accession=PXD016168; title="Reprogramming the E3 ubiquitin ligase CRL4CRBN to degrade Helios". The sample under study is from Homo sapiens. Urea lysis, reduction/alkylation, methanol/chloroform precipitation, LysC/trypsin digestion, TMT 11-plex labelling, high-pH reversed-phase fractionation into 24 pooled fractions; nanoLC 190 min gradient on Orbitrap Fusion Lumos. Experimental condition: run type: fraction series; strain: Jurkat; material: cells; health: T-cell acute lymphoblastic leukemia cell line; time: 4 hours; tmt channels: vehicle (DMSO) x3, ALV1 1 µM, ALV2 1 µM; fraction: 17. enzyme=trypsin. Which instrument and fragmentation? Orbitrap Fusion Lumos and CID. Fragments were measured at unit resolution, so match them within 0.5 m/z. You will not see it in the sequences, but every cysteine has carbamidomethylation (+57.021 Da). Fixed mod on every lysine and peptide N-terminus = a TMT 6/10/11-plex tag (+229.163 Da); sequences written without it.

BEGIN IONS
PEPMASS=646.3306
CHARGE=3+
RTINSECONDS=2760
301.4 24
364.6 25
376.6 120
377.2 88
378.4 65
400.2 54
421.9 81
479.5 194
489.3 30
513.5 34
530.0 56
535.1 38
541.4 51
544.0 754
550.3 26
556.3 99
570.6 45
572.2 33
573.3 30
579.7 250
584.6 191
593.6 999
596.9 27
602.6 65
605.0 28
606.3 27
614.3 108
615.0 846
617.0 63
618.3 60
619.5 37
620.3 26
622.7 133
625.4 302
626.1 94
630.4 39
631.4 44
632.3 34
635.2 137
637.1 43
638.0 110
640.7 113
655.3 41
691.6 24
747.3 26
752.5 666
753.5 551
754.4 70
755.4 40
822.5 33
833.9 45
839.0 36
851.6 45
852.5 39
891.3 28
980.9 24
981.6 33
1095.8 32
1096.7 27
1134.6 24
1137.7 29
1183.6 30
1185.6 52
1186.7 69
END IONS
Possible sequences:
#1 MQEHSDQ(+0.98)VPVGNIPR, very likely
PTMs: deamidation on Q7 | Calculated mass: 1935.9676 Da | Intensity explained: 43% | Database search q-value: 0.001 | Organism: Homo sapiens | Neutral mass: 1935.970 Da
Identified fragments:
  556.3 y5
  655.3 y6
  752.5 y7
  376.6 y7^2
  851.6 y8
  489.3 b2
  618.3 b3
  421.9 b5^2
  479.5 b6^2
  544.0 b7^2
  1185.6 b8
  593.6 b8^2
  691.6 b10^2
  640.7 prec-18^3